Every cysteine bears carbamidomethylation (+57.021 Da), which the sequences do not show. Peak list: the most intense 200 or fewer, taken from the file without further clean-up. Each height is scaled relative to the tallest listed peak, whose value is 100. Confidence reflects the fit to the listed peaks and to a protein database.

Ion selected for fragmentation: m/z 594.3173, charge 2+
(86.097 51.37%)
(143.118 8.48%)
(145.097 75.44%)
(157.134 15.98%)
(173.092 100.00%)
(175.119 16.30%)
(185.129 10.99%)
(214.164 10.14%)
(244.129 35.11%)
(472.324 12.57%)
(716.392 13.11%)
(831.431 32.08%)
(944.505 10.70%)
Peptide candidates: {"TAALDEDLIAR": "99%"}
Modified residues: none
Chemical formula: C50H86N14O19
Precursor mass error: +0.6 ppm
Share of listed intensity explained: 87%
Backbone bonds with an ion: 5 of 10
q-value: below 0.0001
Observed mass: 1186.620 Da
Order taken from the database: T1-A2, L4-D5, E6-D7, L8-A10
Peak annotations: 175.119: y1+, 472.324: y4+, 716.392: y6+, 944.505: y8+, 173.092: b2+, 244.129: b3+, 145.097: a2+, 157.134: int AL-CO, 185.129: int AL, 86.097: imm L/I

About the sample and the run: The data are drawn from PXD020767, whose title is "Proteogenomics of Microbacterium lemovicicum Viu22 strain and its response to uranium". Biological source: Microbacterium sp. LEw-1055. The sample: strain: Viu22. Proteins were proteolysed with trypsin. The instrument was Q Exactive HF.